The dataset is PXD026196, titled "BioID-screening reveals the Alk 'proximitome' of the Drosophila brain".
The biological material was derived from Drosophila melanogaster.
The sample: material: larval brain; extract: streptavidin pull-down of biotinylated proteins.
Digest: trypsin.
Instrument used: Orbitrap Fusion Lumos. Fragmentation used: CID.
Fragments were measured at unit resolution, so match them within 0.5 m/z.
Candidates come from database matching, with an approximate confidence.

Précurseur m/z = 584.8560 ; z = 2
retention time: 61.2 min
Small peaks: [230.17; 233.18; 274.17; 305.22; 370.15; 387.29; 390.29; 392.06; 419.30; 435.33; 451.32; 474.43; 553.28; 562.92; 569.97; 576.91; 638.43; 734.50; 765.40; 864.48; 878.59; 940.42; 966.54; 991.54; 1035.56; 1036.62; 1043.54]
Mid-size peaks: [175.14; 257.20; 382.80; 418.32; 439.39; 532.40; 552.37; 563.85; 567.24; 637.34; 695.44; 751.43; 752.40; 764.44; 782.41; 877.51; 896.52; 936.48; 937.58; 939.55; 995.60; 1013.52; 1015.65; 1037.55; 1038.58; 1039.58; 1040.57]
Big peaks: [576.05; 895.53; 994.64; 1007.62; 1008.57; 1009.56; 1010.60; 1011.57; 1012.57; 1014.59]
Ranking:
1) [+304.2071]-LNYSLVR (secure, 99%)
Modifications: a TMTpro tag on the N-terminus | Monoisotopic mass: 1167.6936 Da | Precursor error: +3.2 ppm | From protein: GM14617p (Mccc1, Q9V9T5) | Residues: 520-526 | Organism: Drosophila melanogaster | Order taken from the database: none
Fragment ions: 994.64 -> b6 | 576.05 -> precursor-H2O(2+) | 895.53 -> b5 | 751.43 -> y6 | 782.41 -> b4 | 175.14 -> y1 | 764.44 -> b4-H2O | 418.32 -> b1 | 532.40 -> b2 | 995.60 -> b6 13C | 695.44 -> b3 | 896.52 -> b5 13C | 877.51 -> b5-H2O | 752.40 -> y6 13C | 257.20 -> y2-NH3 | 637.34 -> y5 | 474.43 -> y4 | 390.29 -> a1 | 387.29 -> y3 | 734.50 -> y6-NH3 | 419.30 -> b1 13C | 274.17 -> y2 | 638.43 -> y5 13C